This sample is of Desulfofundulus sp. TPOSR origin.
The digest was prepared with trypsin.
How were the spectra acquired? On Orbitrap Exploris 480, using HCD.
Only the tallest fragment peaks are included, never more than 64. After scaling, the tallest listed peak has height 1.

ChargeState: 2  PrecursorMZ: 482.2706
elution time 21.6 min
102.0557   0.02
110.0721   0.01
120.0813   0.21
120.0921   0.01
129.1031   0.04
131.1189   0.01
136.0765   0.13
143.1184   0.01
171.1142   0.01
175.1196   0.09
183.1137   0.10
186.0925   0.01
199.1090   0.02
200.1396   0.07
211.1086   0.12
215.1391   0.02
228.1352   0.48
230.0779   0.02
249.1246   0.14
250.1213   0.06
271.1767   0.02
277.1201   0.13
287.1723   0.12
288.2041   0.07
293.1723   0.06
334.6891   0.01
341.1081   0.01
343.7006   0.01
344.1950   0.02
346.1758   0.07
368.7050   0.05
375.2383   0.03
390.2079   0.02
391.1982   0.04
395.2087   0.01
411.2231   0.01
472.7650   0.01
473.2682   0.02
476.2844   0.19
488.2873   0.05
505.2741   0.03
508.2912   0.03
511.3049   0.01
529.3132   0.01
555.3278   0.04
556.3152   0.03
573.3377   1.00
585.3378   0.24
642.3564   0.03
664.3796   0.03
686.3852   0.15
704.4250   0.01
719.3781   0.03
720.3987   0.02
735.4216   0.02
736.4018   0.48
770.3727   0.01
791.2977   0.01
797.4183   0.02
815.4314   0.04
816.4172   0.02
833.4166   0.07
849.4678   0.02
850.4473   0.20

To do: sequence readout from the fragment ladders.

Precursor m/z = 482.2706, charge = 2+, neutral mass = 962.527 Da.

y ladder, read from the C-terminal end, beginning with water plus a proton (19.018):
y1 175.1196: +156.1018 = R
y2 288.2041: +113.0845 = L/I
y3 375.2383: +87.0342 = S
y4 476.2844: +101.0461 = T
y5 573.3377: +97.0533 = P
y6 736.4018: +163.0641 = Y
y7 850.4473: +114.0455 = N
Delta (MH+ - last y): 113.09 = L/I

b ladder as read from the N-terminus, with a proton (1.007) as the base:
b2 228.1352: +227.1279 = tentatively A + R, or L/I + N, or Q + V, order unknown
b3 391.1982: +163.0630 = Y

The matched peptide is LNYPTSIR, calculated mass 962.519 Da. These steps cannot tell L from I.

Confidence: secure
Marked peaks: 136.0765: imm. Y, 171.1142: int PT-CO, 175.1196: y1, 199.1090: int PT, 200.1396: a2, 211.1086: b2-NH3, 228.1352: b2, 271.1767: y2-NH3, 287.1723: y5^2, 288.2041: y2, 368.7050: y6^2, 375.2383: y3, 391.1982: b3, 473.2682: precursor-H2O^2, 476.2844: y4, 555.3278: y5-H2O, 556.3152: y5-NH3, 573.3377: y5, 719.3781: y6-NH3, 736.4018: y6, 833.4166: y7-NH3, 850.4473: y7